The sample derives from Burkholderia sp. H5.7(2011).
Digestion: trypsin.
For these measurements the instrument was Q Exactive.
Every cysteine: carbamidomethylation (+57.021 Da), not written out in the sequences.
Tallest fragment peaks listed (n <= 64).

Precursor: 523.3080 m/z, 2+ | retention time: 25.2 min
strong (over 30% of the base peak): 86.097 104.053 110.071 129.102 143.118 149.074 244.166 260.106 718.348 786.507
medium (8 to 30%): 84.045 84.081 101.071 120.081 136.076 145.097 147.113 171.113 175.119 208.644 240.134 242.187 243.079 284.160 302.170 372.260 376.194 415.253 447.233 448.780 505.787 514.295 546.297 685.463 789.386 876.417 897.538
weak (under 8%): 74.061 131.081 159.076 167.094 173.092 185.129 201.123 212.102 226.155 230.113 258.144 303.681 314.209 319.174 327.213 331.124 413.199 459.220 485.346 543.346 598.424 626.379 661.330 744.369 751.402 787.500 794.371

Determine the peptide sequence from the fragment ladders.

Taking the precursor at m/z 523.3080 with its charge of 2+, we get a neutral mass of 1044.601 Da.

For the y series, read from the C-terminus and start from water plus a proton (19.018):
y1 147.113: +128.095 = K
y2 244.166: +97.053 = P
y3 372.260: +128.094 = K
y4 485.346: +113.086 = L/I
y5 598.424: +113.078 = L/I
y6 685.463: +87.039 = S
y7 786.507: +101.044 = T
Interval from the last y ion to the full peptide (MH+): 259.10 = a gap that could be C(+57.02) + V, or M + Q

So far the sequence reads {259.10}TSLLKPK, with masses in place of the unread parts. I and L are not distinguished.

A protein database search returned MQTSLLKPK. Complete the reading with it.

- MQ: calculated 259.099, observed 259.10
Whole peptide: calculated 1044.600 Da, measured 1044.601.

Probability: 0.99
Peaks accounted for: y1 +K at 147.113, y2 +P at 244.166, y3 +K at 372.260, y4 +L at 485.346, y5 +L at 598.424, y6 +S at 685.463, y7 +T at 786.507, b2 +MQ at 260.106, y1-18 at 129.102, y2-18 at 226.155, y8-17 at 897.538, y8-18^2 at 448.780, b2-17 at 243.079, int. TSL-18 at 284.160, int. TSL at 302.170, int. SLL at 314.209, int. TSLL at 415.253, imm T at 74.061, imm Q-17 at 84.045, imm K-17 at 84.081, imm L/I at 86.097, imm Q at 101.071, imm M at 104.053